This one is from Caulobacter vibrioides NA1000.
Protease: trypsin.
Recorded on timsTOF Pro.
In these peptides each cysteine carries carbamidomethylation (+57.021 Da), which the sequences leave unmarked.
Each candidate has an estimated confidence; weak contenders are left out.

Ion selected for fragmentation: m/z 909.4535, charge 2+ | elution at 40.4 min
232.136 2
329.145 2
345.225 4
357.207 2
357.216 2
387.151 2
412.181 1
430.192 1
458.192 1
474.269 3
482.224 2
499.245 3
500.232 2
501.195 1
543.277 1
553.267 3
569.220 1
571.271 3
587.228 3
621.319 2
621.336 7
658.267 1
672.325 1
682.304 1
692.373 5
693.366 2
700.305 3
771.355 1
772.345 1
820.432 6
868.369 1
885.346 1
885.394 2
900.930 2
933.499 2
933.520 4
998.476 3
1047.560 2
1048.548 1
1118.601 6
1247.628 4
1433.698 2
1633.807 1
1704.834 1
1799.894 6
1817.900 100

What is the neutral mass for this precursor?
The calculation (m/z − 1.00728) × 2 returns 1816.892 Da.

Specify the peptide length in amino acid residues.
Residue count: 17.

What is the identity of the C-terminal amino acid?
R, arginine.

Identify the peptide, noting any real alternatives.
LN[Deamidated]GVDAEANLQAFELGR [95%]

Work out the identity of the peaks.
1817.90: precursor; 621.34: y5; 820.43: y7; 1118.60: y10; 692.37: y6; 345.23: y3; 1247.63: y11; 933.52: y8; 700.31: b7; 998.48: b10; 474.27: y4; 571.27: b6; 553.27: b6-H2O; 1047.56: y9; 232.14: y2; 500.23: b5; 1433.70: y13; 482.22: b5-H2O; 885.39: b9; 387.15: internal N[Deamidated]GVD; 900.93: precursor-NH3++; 543.28: a6; 1704.83: y16; 672.33: a7; 682.30: b7-H2O; 868.37: b9-NH3; 771.36: b8

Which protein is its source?
2-oxoacid ferredoxin oxidoreductase Vor (vor, A0A0H3CCR2), residues 897 to 913.

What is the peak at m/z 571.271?
The ion observed at m/z 571.271 is b6. It represents the first 6 residues (LNGVDA), charge 1+.

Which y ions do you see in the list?
y2, y3, y4, y5, y6, y7, y8, y9, y10, y11, y13 and y16.

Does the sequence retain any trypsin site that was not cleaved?
No missed sites.